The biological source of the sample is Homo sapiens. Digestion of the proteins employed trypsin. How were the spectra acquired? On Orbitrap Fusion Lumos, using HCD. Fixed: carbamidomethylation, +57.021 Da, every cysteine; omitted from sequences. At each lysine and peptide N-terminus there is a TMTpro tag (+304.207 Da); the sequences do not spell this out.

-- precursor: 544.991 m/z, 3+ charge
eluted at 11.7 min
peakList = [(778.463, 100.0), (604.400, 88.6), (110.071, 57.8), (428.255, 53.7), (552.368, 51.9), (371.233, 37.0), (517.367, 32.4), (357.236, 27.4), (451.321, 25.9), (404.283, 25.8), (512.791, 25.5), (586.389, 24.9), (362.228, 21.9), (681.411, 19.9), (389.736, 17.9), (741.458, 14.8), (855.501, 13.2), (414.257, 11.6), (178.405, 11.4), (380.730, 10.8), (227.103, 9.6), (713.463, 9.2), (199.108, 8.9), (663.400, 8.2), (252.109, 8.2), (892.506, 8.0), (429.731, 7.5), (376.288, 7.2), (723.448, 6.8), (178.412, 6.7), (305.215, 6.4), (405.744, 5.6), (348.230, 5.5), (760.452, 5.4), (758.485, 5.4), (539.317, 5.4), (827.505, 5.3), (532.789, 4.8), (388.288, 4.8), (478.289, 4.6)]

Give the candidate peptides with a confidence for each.
VISHNPETK
Estimated confidence: secure, 99%

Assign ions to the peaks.
451.321 y1 +K | 552.368 y2 +T | 681.411 y3 +E | 778.463 y4 +P | 389.736 y4^2+ | 892.506 y5 +N | 404.283 b1 +V | 517.367 b2 +I | 604.400 b3 +S | 741.458 b4 +H | 371.233 b4^2+ | 855.501 b5 +N | 428.255 b5^2+ | 663.400 y3-H2O | 760.452 y4-H2O | 380.730 y4-H2O^2+ | 586.389 b3-H2O | 723.448 b4-H2O | 362.228 b4-H2O^2+ | 532.789 b7-NH3^2+ | 376.288 a1 | 713.463 a4 | 827.505 a5 | 539.317 p-NH3^3+ | 199.108 internal PE-CO | 227.103 internal PE | 252.109 internal HN | 110.071 H immonium | 305.215 whole tag

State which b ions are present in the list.
b1, b2, b3, b4 and b5.

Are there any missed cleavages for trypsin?
It has none.

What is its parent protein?
Large ribosomal subunit protein uL2 (RPL8, P62917), residues 136 to 144.